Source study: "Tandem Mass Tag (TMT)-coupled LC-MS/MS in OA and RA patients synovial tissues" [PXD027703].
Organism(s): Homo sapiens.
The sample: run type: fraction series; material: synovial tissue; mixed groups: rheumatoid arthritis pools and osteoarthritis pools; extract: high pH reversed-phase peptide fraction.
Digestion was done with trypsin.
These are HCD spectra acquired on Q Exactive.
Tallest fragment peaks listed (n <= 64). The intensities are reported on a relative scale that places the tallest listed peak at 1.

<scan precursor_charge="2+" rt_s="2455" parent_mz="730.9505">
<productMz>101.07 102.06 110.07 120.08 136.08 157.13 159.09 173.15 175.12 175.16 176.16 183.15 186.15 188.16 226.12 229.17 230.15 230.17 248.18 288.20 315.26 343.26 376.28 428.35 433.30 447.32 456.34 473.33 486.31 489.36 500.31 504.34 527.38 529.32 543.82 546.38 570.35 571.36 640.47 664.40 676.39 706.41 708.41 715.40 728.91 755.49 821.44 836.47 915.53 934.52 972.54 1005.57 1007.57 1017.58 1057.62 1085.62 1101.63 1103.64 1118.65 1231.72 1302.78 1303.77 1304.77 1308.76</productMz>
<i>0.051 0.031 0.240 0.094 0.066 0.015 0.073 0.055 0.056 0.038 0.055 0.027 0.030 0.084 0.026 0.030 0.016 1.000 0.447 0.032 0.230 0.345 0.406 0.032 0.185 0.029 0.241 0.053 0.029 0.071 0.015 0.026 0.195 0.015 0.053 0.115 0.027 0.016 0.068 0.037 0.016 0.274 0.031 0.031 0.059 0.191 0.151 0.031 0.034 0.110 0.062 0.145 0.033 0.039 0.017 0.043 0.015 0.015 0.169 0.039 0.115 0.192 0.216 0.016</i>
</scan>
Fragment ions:
| m/z | ion |
|---|---|
| 376.28 | y1 +K[+229.1629] |
| 489.36 | y2 +L |
| 546.38 | y3 +G |
| 706.41 | y4 +C[+57.0215] |
| 821.44 | y5 +D |
| 934.52 | y6 +L |
| 1005.57 | y7 +A |
| 1118.65 | y8 +L |
| 343.26 | b1 +[+229.1629]-I |
| 456.34 | b2 +L |
| 527.38 | b3 +A |
| 640.47 | b4 +L |
| 755.49 | b5 +D |
| 915.53 | b6 +C[+57.0215] |
| 972.54 | b7 +G |
| 1085.62 | b8 +L |
| 1101.63 | y8-17 |
| 315.26 | a1 |
| 428.35 | a2 |
| 230.17 | tag ion |
Candidate: [+229.1629]-ILALDC[+57.0215]GLK[+229.1629]
Confidence: very high, 99%
PTMs: a TMT 6/10/11-plex tag on the N-terminus, carbamidomethylation on C6 and a TMT 6/10/11-plex tag on K9; Theoretical neutral mass: 1459.8838 Da; Mass error: +1.8 ppm; Share of listed intensity explained: 58%; Backbone bonds with an ion: 8 of 8; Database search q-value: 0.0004; Protein: Multifunctional protein CAD (CAD, P27708); Protein positions: 178-186; Taxon: Homo sapiens